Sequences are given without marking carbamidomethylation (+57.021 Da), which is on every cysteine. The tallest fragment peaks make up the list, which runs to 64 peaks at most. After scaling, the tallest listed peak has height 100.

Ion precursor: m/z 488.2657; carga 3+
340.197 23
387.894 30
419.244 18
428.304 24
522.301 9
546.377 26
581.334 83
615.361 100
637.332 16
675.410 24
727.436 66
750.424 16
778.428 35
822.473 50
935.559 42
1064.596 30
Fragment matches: 581.33 y10++ | 675.41 y6 | 822.47 y7 | 935.56 y8 | 1064.60 y9
Peptide candidates:
- ETAPEIFESAIKK, 90%
Mods: none | Chemical formula: C66H107N15O22 | Precursor mass error: +2.6 ppm | Bond coverage: 5 of 12 | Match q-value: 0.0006 | Residues the ladder does not order: E1-A3, E8-K13

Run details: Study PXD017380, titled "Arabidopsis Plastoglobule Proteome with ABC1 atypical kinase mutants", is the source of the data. The analysed material came from Arabidopsis thaliana. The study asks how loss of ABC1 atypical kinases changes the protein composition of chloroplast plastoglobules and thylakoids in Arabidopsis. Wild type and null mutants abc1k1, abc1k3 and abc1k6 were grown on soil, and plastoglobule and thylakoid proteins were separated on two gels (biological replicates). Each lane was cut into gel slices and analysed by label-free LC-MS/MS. Proteolysis: trypsin. Mass spectrometer used: Q Exactive.